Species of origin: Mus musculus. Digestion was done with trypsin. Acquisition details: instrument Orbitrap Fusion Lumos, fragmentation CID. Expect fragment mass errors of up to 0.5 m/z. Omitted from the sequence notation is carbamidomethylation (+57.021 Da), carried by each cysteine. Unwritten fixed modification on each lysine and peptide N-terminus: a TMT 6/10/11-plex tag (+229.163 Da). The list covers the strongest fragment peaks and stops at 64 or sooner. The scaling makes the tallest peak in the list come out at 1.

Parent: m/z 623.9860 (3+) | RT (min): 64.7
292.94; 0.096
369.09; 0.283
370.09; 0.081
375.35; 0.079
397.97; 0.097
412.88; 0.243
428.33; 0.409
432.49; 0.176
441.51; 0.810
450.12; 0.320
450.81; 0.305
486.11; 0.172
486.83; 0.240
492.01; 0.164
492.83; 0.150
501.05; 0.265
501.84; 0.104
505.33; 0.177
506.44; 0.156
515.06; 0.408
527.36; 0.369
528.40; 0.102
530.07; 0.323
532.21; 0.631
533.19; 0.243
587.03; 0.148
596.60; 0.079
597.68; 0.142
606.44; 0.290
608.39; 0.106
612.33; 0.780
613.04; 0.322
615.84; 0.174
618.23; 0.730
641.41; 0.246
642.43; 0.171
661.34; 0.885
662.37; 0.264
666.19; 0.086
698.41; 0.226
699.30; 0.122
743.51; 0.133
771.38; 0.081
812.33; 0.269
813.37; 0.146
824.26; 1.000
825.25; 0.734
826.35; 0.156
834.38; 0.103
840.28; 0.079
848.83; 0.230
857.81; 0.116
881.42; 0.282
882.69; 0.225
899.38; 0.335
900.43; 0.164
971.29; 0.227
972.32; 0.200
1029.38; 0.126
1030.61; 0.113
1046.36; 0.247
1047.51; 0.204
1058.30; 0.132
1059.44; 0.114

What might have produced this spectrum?
VVVNGNSFYEYGHR, 99%

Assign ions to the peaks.
y3 +GHR (369.09); y4 +Y (532.21); y5 +E (661.34); y6 +Y (824.26); y7 +F (971.29); y7(2+) (486.11); y8 +S (1058.30); y8(2+) (530.07); y9(2+) +N (587.03); b2 +VV (428.33); b3 +V (527.36); b4 +N (641.41); b5 +G (698.41); b6 +N (812.33); b7 +S (899.38); b7(2+) (450.12); b8 +F (1046.36); b7-H2O(2+) (441.51); b13-NH3(2+) (840.28); precursor-H2O(3+) (618.23); y3+i (370.09); b3+i (528.40); y4+i (533.19); y5+i (662.37); b5+i (699.30); b6+i (813.37); b7+i (900.43); b8+i (1047.51)

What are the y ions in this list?
y3, y4, y5, y6, y7, y8 and y9.

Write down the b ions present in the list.
b2, b3, b4, b5, b6, b7 and b8.